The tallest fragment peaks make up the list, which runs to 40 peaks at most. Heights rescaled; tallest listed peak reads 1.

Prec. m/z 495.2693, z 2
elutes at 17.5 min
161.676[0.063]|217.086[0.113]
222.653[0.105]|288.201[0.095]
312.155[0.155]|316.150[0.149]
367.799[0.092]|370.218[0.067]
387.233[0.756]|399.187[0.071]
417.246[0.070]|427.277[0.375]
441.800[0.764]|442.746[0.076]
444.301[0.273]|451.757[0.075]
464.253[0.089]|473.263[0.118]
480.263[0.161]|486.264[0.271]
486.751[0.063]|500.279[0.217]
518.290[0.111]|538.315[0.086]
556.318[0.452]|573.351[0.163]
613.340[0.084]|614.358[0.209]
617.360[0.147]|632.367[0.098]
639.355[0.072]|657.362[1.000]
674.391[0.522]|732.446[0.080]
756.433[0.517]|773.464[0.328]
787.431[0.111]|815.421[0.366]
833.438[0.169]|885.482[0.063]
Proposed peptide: SEVTELRR (0.99)
Mods: none
Elemental formula: C40H72N14O15
Theoretical neutral mass: 988.5302 Da
Share of listed intensity explained: 68%
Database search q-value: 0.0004
From protein: Keratin, type I cytoskeletal 16 (KRT16, P08779)
Residues: 331-338
Observed mass: 988.524 Da
Order taken from the database: L6-R7
Ion assignments:
* 217.086 = b2
* 316.150 = b3
* 387.233 = y6^2+
* 399.187 = b4-H2O
* 427.277 = y3-NH3
* 442.746 = y7-H2O^2+
* 444.301 = y3
* 451.757 = y7^2+
* 486.264 = precursor-H2O^2+
* 486.751 = precursor-NH3^2+
* 500.279 = internal TELR
* 556.318 = y4-NH3
* 573.351 = y4
* 657.362 = y5-NH3
* 674.391 = y5
* 756.433 = y6-NH3
* 773.464 = y6
* 787.431 = a7
* 815.421 = b7
* 885.482 = y7-NH3

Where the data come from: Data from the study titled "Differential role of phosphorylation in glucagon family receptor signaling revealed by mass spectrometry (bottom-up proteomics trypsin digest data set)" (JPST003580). The sample comes from Homo sapiens. The digest was prepared with trypsin.